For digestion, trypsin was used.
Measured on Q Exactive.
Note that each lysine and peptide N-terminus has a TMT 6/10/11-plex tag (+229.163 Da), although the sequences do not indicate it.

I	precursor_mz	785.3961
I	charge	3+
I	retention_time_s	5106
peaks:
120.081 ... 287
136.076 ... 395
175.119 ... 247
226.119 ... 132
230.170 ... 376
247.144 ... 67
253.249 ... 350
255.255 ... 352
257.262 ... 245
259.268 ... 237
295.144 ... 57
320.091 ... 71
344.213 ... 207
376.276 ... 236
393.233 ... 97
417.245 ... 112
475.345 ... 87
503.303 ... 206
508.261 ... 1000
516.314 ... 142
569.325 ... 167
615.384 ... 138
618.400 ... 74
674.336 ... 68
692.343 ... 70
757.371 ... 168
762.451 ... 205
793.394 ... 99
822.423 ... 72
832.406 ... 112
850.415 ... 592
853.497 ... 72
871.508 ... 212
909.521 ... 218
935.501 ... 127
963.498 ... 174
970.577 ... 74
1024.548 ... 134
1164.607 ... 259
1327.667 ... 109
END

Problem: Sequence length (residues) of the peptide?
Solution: 18 residues in total.

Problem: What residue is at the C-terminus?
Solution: That is arginine (R).

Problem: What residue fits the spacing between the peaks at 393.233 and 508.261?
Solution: Peak-to-peak difference 115.028; matches aspartate (D), residue mass 115.027.

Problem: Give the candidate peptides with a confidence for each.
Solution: YDPSTGIYGM(ox)DFFVVLER
Chance of being right: 0.99
Could also be: none close

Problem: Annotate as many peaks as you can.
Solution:
| m/z | ion |
|---|---|
| 120.08 | imm. F |
| 136.08 | imm. Y |
| 175.12 | y1 |
| 230.17 | intact tag |
| 247.14 | internal FV |
| 295.14 | internal FF |
| 320.09 | internal GM(ox)D |
| 393.23 | b1 |
| 417.25 | y3 |
| 508.26 | b2 |
| 516.31 | y4 |
| 615.38 | y5 |
| 674.34 | b4-H2O |
| 692.34 | b4 |
| 762.45 | y6 |
| 793.39 | b5 |
| 822.42 | a6 |
| 832.41 | b6-H2O |
| 850.42 | b6 |
| 909.52 | y7 |
| 935.50 | a7 |
| 963.50 | b7 |
| 1024.55 | y8 |
| 1164.61 | y10-CH4SO |
| 1327.67 | y11-CH4SO |

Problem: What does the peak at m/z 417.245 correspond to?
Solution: The signal at m/z 417.245 is annotated y3: the last 3 residues (LER), charge 1+.

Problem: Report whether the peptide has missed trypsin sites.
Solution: There are none.